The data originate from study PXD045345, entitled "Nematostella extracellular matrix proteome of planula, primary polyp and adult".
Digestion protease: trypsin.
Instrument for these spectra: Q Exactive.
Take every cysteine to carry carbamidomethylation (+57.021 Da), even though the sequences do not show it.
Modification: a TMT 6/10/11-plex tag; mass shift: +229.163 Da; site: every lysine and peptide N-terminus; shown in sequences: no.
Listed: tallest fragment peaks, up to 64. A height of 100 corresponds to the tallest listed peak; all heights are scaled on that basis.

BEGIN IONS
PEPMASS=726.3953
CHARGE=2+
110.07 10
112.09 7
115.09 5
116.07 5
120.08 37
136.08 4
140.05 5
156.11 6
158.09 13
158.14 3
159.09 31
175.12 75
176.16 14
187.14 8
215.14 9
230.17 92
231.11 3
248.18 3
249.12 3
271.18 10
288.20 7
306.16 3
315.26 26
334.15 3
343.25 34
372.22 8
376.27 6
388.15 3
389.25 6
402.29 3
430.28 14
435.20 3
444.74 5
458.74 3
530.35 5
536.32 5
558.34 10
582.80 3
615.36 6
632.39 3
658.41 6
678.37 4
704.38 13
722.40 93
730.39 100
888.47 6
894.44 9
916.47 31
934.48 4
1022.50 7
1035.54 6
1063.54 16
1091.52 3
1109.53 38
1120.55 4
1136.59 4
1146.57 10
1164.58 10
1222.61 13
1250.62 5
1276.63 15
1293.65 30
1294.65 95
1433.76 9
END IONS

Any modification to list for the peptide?
Modifications to report: none.

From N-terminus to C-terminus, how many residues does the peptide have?
Residues: 10.

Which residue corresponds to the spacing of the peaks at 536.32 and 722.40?
It works out to 186.08, which fits tryptophan (W) (residue mass 186.08).

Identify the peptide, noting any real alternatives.
LSQGDWFTLR
Est. probability: 99%

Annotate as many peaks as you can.
175.12 = y_1; 288.20 = y_2; 389.25 = y_3; 536.32 = y_4; 722.40 = y_5; 894.44 = y_7; 1022.50 = y_8; 1109.53 = y_9; 343.25 = b_1; 430.28 = b_2; 558.34 = b_3; 615.36 = b_4; 730.39 = b_5; 916.47 = b_6; 1063.54 = b_7; 1164.58 = b_8; 158.09 = y_1-NH3; 271.18 = y_2-NH3; 372.22 = y_3-NH3; 704.38 = y_5-H2O; 1091.52 = y_9-H2O; 1146.57 = b_8-H2O; 315.26 = a_1; 402.29 = a_2; 530.35 = a_3; 888.47 = a_6; 1035.54 = a_7; 1136.59 = a_8; 187.14 = int. TL-CO; 215.14 = int. TL; 231.11 = int. FT-H2O; 249.12 = int. FT; 306.16 = int. WF-CO; 334.15 = int. WF; 388.15 = int. SQGD; 435.20 = int. WFT; 112.09 = imm R-NH3; 120.08 = imm F; 159.09 = imm W; 230.17 = whole tag

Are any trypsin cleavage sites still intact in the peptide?
None present.

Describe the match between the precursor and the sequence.
m/z (calc) = 726.3959; error = -0.8 ppm.